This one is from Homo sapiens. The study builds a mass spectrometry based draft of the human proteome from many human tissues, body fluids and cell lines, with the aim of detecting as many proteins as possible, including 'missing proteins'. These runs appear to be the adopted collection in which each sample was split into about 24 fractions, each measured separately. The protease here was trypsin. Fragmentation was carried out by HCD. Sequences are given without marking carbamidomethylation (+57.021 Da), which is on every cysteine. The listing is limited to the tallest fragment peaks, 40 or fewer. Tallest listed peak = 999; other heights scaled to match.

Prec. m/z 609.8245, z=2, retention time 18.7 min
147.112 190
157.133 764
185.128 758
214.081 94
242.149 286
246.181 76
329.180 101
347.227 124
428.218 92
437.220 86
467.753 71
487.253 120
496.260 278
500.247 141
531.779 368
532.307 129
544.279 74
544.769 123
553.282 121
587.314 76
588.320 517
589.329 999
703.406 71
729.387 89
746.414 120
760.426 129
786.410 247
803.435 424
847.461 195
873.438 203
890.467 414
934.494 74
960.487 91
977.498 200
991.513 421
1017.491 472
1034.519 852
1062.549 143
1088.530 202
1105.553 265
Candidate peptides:
1) LAGSSGR(cit)GGQTVK 85%
2) LAGSSGRGGQ(deam)TVK 15%
The fragments leave the site open.
PTMs: citrullination on R7
Formula: C49H87N17O19
Precursor error: -1.6 ppm
Intensity explained: 72%
Cleavages seen: 11 of 12
Organism: Homo sapiens
Order not shown by the fragments: G9-Q10
Matched peaks, assuming the first:
ion	m/z
y1	147.112
y2	246.181
y3	347.227
y5	532.307
y6	589.329
y7	746.414
y8	803.435
y9	890.467
y10	977.498
y11	1034.519
y12	1105.553
y12 2+	553.282
b2	185.128
b3	242.149
b4	329.180
y7-NH3	729.387
y8-NH3	786.410
y9-NH3	873.438
y9-NH3 2+	437.220
y11-NH3	1017.491
y12-NH3	1088.530
y12-H2O 2+	544.279
y12-NH3 2+	544.769
a2	157.133